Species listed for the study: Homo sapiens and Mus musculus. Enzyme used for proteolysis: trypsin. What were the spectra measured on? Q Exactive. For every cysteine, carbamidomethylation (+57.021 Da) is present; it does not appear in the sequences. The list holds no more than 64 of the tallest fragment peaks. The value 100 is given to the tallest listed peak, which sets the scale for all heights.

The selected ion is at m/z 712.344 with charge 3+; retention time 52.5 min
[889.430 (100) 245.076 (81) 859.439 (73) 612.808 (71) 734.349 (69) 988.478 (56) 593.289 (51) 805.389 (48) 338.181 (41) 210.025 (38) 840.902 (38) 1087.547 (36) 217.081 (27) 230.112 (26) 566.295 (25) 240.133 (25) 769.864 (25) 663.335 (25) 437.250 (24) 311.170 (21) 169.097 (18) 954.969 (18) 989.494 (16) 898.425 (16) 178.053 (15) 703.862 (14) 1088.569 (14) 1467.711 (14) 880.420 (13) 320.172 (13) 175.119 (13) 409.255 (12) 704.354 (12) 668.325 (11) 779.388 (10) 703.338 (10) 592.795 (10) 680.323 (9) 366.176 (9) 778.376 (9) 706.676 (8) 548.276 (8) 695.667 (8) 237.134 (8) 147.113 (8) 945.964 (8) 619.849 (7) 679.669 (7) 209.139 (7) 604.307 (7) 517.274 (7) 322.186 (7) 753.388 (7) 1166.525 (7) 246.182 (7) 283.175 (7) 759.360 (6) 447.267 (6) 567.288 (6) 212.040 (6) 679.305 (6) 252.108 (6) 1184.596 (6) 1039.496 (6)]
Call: DELPAAAPADSAREHGSQAGGK (very likely, 90%)
Modifications: none | Formula: C87H139N29O34 | Theoretical neutral mass: 2134.0039 Da | Backbone bonds with an ion: 9 of 21 | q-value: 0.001 | Protein match: Clustered mitochondria protein homolog (Cluh, A0A0R4J140) | Observed mass: 2134.010 Da | Order not fixed by the main ion series: D1-E2, P8-D10, S11-H15, G16-G21
Annotation: 147.11 -> y1 | 217.08 -> a2 | 240.13 -> internal-PAA | 245.08 -> b2 | 311.17 -> internal-PAAA | 592.80 -> y12(2+) | 593.29 -> y19(3+) | 604.31 -> y7 | 668.33 -> b7 | 706.68 -> parent-NH3(3+) | 734.35 -> y15(2+) | 769.86 -> y16(2+) | 805.39 -> y17(2+) | 840.90 -> y18(2+) | 880.42 -> y19-H2O(2+) | 889.43 -> y19(2+) | 945.96 -> y20(2+) | 1184.60 -> y12 | 1467.71 -> y15